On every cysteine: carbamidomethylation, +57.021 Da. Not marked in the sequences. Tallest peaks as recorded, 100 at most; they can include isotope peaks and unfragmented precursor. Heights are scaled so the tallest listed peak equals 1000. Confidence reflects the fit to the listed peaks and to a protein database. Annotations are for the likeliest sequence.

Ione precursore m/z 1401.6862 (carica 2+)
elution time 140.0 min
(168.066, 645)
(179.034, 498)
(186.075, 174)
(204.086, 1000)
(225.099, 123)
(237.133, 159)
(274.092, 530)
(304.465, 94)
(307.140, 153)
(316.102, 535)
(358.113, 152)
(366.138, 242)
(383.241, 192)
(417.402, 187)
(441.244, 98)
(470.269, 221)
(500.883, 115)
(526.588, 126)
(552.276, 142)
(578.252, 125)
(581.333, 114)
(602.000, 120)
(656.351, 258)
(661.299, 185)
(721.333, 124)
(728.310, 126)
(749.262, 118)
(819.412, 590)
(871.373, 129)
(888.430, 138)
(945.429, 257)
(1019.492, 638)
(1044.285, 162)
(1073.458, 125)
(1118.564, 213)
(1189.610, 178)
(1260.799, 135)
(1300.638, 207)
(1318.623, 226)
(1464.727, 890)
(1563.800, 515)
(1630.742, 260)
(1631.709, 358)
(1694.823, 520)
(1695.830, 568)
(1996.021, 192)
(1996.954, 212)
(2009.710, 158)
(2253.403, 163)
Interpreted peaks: 383.241 is y3+ +HVK; 470.269 is y4+ +S; 656.351 is y5+ +W; 819.412 is y6+ +Y; 1019.492 is y8+ +AE; 1118.564 is y9+ +V; 1189.610 is y10+ +A; 1464.727 is y12+ +FQ; 1563.800 is y13+ +V; 1694.823 is y14+ +M; 1996.021 is y17+ +STI; 578.252 is b7+; 1300.638 is y11-NH3+; 661.299 is b8-H2O+; 1695.830 is y14+ iso1
Proposed sequence: VGGGYGSTQSTIMVFQAVAEYWSHVK - 0.90
Calculated monoisotopic mass: 2801.3483 Da
Share of listed intensity explained: 41%
Bonds covered: 12 of 25
Observed mass: 2801.358 Da
Order taken from the database: V1-S7, T8-Q9, S10-I12, F15-Q16, A19-E20, H24-K26

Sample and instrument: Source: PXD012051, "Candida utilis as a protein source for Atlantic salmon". Origin (species): Salmo salar. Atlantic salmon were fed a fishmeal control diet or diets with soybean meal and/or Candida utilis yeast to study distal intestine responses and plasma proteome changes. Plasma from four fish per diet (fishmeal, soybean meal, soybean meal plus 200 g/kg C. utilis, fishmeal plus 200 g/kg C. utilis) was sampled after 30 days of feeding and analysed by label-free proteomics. Experimental condition: material: blood plasma. Digestion protease: trypsin. Measurements were performed with Q Exactive as the instrument.